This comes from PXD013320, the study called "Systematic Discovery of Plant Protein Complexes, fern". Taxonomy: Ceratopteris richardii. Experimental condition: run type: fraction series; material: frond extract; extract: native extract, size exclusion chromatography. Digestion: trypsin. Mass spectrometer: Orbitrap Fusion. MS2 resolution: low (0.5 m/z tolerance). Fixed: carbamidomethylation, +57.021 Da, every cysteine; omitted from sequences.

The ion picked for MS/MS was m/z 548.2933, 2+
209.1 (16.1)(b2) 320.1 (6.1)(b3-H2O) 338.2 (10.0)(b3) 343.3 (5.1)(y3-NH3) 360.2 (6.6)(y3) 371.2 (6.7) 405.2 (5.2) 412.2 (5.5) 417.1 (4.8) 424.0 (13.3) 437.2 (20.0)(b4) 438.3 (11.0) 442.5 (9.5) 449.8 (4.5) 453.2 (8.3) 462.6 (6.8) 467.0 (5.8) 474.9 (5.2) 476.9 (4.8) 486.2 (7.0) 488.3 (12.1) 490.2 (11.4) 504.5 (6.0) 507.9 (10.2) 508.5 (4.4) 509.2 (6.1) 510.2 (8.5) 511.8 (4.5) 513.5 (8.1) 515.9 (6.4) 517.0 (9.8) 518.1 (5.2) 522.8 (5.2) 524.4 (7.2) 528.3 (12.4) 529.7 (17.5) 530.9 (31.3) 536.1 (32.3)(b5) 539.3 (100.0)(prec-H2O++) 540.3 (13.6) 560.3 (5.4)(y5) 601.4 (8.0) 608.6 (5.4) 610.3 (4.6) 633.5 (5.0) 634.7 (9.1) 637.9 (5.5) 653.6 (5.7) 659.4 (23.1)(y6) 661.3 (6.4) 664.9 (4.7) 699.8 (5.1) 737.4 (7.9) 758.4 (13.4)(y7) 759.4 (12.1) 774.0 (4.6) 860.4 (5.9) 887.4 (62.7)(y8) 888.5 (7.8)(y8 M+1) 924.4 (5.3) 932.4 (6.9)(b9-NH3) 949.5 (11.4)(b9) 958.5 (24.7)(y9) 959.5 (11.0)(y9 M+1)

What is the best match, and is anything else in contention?
HAEVVAENVK (prob. 99%)